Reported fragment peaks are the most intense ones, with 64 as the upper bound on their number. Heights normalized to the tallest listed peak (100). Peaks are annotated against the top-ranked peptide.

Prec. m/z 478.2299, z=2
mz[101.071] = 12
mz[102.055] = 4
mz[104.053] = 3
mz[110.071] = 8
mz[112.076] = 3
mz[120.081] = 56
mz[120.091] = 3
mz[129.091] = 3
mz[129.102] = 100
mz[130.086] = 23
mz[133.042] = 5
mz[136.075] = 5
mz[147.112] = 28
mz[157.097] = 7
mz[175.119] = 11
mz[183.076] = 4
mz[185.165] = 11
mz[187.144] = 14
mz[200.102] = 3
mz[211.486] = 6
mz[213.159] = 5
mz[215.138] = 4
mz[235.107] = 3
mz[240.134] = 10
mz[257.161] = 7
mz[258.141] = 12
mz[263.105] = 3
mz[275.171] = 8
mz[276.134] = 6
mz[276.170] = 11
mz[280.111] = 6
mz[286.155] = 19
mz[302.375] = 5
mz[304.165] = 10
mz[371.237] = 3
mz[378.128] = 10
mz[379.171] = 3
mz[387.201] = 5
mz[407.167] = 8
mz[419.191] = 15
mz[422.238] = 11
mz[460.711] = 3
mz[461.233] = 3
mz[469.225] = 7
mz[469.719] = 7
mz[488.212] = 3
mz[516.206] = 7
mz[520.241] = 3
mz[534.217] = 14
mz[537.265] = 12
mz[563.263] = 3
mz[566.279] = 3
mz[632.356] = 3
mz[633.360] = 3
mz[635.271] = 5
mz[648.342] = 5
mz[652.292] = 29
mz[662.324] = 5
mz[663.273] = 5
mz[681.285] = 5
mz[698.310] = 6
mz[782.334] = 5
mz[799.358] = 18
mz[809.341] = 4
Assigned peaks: [(147.112, "y1+ +K"), (275.171, "y2+ +Q"), (422.238, "y3+ +F"), (537.265, "y4+ +D"), (652.292, "y5+ +D"), (799.358, "y6+ +F"), (157.097, "b1+ +(fo)-K"), (304.165, "b2+ +F"), (419.191, "b3+ +D"), (534.217, "b4+ +D"), (681.285, "b5+ +F"), (809.341, "b6+ +Q"), (130.086, "y1-NH3+"), (257.161, "y2-H2O+"), (258.141, "y2-NH3+"), (520.241, "y4-NH3+"), (635.271, "y5-NH3+"), (782.334, "y6-NH3+"), (286.155, "b2-H2O+"), (516.206, "b4-H2O+"), (663.273, "b5-H2O+"), (129.102, "a1+"), (276.170, "a2+"), (469.225, "precursor-H2O++"), (469.719, "precursor-NH3++"), (235.107, "internal FD-CO"), (263.105, "internal FD"), (276.134, "internal FQ"), (378.128, "internal FDD"), (101.071, "Imm-Q"), (120.081, "Imm-F")]
Leading candidate: (fo)-KFDDFQK - 0.90
PTMs: formylation on the N-terminus; Precursor error: +0.6 ppm; Explained intensity: 73%; Residues whose order the peaks leave open: none

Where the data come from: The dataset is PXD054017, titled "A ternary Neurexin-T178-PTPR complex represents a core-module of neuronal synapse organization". The study covers Mus musculus and Rattus norvegicus. The sample: material: brain membrane fraction; treatment: none (input membranes); method: Q Exactive HF-X, HCD top25. Digestion enzyme: trypsin. Precursors were fragmented using HCD.